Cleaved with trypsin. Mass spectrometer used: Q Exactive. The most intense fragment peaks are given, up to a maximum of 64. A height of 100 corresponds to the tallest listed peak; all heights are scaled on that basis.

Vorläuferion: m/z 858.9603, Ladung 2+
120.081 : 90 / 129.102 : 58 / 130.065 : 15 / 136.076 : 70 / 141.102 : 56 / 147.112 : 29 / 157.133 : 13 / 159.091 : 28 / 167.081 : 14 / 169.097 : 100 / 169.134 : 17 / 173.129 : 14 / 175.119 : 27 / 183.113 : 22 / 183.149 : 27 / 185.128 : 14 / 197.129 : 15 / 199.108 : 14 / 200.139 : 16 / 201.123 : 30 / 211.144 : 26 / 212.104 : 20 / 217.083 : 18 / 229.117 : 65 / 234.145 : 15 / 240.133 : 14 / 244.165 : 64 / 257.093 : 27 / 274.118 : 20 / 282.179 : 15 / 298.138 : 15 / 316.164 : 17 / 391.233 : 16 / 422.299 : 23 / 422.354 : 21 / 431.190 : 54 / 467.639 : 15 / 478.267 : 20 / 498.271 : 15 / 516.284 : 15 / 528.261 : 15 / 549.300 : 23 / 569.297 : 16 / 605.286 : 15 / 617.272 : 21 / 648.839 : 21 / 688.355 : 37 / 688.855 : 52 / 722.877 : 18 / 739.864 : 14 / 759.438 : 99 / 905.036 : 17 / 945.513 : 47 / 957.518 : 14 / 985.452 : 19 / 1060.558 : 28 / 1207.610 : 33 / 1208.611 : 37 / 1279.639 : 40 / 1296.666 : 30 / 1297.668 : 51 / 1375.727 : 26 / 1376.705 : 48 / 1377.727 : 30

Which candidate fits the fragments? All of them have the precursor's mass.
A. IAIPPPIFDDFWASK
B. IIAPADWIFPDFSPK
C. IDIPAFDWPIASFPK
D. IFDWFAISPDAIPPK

Option C. Matched b and y ions: 3 for A, 3 for B, 10 for C and 3 for D.

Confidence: 0.90
Ions assigned: 120.081 = Imm-F, 129.102 = y1-18, 147.112 = y1, 159.091 = Imm-W, 201.123 = a2, 229.117 = b2, 244.165 = y2, 282.179 = int. IPA, 316.164 = int. PAF, 391.233 = y3, 431.190 = int. PAFD, 478.267 = y4, 516.284 = int. PIASF, 549.300 = y5, 617.272 = int. PAFDW, 688.355 = y12^2, 688.855 = y12^2 13C, 759.438 = y7, 945.513 = y8, 1207.610 = y10, 1208.611 = y10 13C